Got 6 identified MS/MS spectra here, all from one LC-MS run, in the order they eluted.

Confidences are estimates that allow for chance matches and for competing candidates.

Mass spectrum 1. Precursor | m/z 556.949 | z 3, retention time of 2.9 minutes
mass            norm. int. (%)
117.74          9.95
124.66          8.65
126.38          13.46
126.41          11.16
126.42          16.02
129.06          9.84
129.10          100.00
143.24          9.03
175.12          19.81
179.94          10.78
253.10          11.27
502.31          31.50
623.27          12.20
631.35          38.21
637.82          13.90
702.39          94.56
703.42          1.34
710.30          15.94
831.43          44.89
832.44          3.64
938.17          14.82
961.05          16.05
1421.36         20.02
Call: GAEHDISKEAEAQKR
Reliability: confident
PTMs: none | Theoretical neutral mass: 1667.8227 Da | Intensity explained: 51% | Bonds covered: 8 of 14
Ions assigned: 175.12 y1; 502.31 y4; 631.35 y5; 702.39 y6; 831.43 y7; 129.06 b2; 623.27 b6; 710.30 b7

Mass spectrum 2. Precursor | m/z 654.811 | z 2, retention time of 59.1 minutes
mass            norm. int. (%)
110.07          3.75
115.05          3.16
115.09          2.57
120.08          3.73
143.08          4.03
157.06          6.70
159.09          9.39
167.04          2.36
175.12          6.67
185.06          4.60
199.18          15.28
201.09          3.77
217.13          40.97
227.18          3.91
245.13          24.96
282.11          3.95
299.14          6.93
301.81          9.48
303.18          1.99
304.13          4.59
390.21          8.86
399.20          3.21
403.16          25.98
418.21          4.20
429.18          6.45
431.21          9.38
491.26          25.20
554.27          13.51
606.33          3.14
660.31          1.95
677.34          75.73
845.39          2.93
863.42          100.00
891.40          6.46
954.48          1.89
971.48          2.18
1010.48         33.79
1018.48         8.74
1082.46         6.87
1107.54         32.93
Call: SNPFWWTSQR
Reliability: confident
PTMs: none | Theoretical neutral mass: 1307.6047 Da | Intensity explained: 77% | Bonds covered: 8 of 9
Ions assigned: 175.12 y1; 303.18 y2; 390.21 y3; 491.26 y4; 677.34 y5; 863.42 y6; 1010.48 y7; 1107.54 y8; 554.27 y8^2; 299.14 b3; 660.31 y5-NH3; 185.06 b2-NH3; 282.11 b3-NH3; 429.18 b4-NH3; 217.13 int. PF-CO; 245.13 int. PF; 431.21 int. PFW; 120.08 immonium F; 159.09 immonium W

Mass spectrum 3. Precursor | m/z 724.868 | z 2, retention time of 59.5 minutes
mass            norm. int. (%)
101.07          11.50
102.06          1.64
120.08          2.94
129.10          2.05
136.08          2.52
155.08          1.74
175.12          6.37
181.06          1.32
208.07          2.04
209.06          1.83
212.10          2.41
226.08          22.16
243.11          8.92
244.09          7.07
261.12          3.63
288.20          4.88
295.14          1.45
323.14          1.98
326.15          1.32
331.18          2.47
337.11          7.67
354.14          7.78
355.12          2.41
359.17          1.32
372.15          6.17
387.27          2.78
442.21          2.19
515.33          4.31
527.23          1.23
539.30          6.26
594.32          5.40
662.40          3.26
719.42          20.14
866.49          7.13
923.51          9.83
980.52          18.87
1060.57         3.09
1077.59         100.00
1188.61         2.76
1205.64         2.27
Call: ENQPGGFGFQVLR
Reliability: confident
PTMs: none | Theoretical neutral mass: 1447.7208 Da | Intensity explained: 83% | Bonds covered: 11 of 12
Ions assigned: 175.12 y1; 288.20 y2; 387.27 y3; 515.33 y4; 662.40 y5; 719.42 y6; 866.49 y7; 923.51 y8; 980.52 y9; 1077.59 y10; 539.30 y10^2; 1205.64 y11; 244.09 b2; 372.15 b3; 1188.61 y11-NH3; 226.08 b2-H2O; 354.14 b3-H2O; 355.12 b3-NH3; 102.06 a1; 155.08 int. PG; 212.10 int. PGG; 243.11 int. NQ; 359.17 int. PGGF; 120.08 immonium F

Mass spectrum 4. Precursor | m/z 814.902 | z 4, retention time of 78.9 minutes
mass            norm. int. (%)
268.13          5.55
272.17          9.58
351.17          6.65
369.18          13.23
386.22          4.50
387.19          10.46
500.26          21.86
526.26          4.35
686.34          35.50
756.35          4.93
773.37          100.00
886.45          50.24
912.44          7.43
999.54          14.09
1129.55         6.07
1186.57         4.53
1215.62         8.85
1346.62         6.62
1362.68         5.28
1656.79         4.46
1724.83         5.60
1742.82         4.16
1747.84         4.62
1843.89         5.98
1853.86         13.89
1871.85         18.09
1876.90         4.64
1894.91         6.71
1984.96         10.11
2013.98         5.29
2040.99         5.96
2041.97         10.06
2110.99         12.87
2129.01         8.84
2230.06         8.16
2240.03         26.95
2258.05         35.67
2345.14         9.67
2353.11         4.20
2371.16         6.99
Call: TPSTPAATGQPLTHYHSFFSELLSWNNPR
Reliability: probable
PTMs: none | Theoretical neutral mass: 3255.5738 Da | Intensity explained: 83% | Bonds covered: 13 of 28
Ions assigned: 272.17 y2; 386.22 y3; 500.26 y4; 686.34 y5; 773.37 y6; 886.45 y7; 999.54 y8; 1215.62 y10; 1362.68 y11; 2345.14 y19; 387.19 b4; 912.44 b10; 1747.84 b17; 1894.91 b18; 2041.97 b19; 2129.01 b20; 2258.05 b21; 2371.16 b22; 756.35 y6-NH3; 2230.06 y18-H2O; 268.13 b3-H2O; 369.18 b4-H2O; 1876.90 b18-H2O; 2110.99 b20-H2O; 2240.03 b21-H2O; 2353.11 b22-H2O; 2013.98 a19; 526.26 int. PAATGQ

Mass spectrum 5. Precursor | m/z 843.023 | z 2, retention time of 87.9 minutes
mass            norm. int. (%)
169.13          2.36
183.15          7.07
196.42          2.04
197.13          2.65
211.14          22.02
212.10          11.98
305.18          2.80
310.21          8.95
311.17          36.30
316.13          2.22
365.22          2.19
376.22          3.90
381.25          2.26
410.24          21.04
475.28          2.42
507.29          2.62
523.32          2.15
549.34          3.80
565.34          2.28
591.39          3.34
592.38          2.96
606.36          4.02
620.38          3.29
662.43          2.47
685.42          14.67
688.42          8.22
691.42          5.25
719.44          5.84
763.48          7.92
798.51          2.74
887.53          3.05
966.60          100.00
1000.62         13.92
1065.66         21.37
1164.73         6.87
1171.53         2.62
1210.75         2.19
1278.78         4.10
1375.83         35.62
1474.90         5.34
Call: IPVPNVVPALPLVASAK
Reliability: confident
PTMs: none | Theoretical neutral mass: 1684.0287 Da | Intensity explained: 91% | Bonds covered: 11 of 16
Ions assigned: 305.18 y3; 376.22 y4; 475.28 y5; 685.42 y7; 798.51 y8; 966.60 y10; 1065.66 y11; 1164.73 y12; 1278.78 y13; 1375.83 y14; 688.42 y14^2; 1474.90 y15; 211.14 b2; 310.21 b3; 620.38 b6; 719.44 b7; 887.53 b9; 1000.62 b10; 1210.75 b12; 183.15 a2; 169.13 int. PV-CO; 197.13 int. PV; 212.10 int. PN; 311.17 int. VPN; 381.25 int. VPAL; 410.24 int. VPNV; 507.29 int. PVPNV; 591.39 int. PALPLV; 606.36 int. PVPNVV

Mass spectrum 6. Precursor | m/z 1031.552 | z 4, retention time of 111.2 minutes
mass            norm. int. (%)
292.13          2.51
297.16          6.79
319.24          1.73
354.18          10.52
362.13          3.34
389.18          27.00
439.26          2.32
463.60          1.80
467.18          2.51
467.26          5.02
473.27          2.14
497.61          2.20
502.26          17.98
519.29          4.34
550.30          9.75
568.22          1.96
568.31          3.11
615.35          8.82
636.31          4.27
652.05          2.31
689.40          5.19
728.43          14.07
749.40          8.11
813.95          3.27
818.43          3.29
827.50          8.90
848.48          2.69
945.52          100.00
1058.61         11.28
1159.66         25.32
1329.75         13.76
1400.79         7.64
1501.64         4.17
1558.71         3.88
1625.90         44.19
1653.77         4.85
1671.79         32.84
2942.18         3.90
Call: DTYSGTSAAEGLKGYGIPYQIILVPQAGITLPVLTTGTEK
Reliability: probable
PTMs: none | Theoretical neutral mass: 4122.1776 Da | Intensity explained: 87% | Bonds covered: 12 of 39
Ions assigned: 636.31 y6; 749.40 y7; 848.48 y8; 945.52 y9; 473.27 y9^2; 1058.61 y10; 1159.66 y11; 1329.75 y13; 1400.79 y14; 1625.90 y16; 467.18 b4; 1558.71 b16; 1671.79 b17; 362.13 b3-H2O; 1653.77 b17-H2O; 292.13 int. YQ; 297.16 int. PQA; 354.18 int. PQAG; 389.18 int. PYQ; 467.26 int. PQAGI; 502.26 int. IPYQ; 568.31 int. PQAGIT; 615.35 int. PYQII; 728.43 int. PYQIIL

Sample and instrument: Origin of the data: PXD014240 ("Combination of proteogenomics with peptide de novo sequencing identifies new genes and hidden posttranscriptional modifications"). Taxon: Sordaria macrospora. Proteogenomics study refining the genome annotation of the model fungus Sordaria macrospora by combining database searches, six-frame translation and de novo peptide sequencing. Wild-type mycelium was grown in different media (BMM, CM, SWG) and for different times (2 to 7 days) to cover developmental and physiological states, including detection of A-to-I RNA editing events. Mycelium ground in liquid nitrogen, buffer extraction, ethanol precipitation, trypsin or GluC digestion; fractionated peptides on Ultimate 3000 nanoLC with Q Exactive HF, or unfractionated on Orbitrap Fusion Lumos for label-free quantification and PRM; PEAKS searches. Proteolysis: trypsin.